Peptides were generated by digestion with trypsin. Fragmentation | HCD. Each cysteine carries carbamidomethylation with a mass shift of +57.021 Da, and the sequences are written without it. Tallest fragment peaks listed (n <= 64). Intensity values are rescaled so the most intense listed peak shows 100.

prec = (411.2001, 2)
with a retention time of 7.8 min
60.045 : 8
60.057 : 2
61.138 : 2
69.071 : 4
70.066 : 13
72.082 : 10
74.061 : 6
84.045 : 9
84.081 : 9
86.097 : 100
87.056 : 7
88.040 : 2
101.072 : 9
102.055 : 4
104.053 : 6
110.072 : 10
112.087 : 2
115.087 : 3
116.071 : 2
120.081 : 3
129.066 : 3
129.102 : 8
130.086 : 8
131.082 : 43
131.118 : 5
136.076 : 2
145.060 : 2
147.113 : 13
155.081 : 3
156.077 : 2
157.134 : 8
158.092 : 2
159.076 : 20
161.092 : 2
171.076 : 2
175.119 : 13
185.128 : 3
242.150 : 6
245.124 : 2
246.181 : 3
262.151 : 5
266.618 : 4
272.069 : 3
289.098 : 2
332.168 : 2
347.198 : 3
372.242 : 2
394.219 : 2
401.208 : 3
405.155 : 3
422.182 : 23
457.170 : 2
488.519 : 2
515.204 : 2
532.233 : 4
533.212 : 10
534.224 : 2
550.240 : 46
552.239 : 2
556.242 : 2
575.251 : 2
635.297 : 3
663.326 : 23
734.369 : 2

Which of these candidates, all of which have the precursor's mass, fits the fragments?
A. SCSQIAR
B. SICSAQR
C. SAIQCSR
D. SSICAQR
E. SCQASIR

SAIQCSR, candidate C. b and y ions matched in the spectrum: 2 for A, 2 for B, 8 for C, 2 for D and 2 for E.

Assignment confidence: 0.99
Peak assignments:
a1 60.045
Imm-Q-NH3 84.045
Imm-L/I 86.097
Imm-Q 101.072
Imm-R-NH3 112.087
a2 131.082
internal-AI-CO 157.134
y1-NH3 158.092
b2 159.076
y1 175.119
internal-AI 185.128
internal-IQ 242.150
y2-NH3 245.124
y2 262.151
y4-H2O++ 266.618
internal-QC 289.098
y5++ 332.168
y3-NH3 405.155
y3 422.182
y4-H2O 532.233
y4-NH3 533.212
y4 550.240
y5 663.326
y6 734.369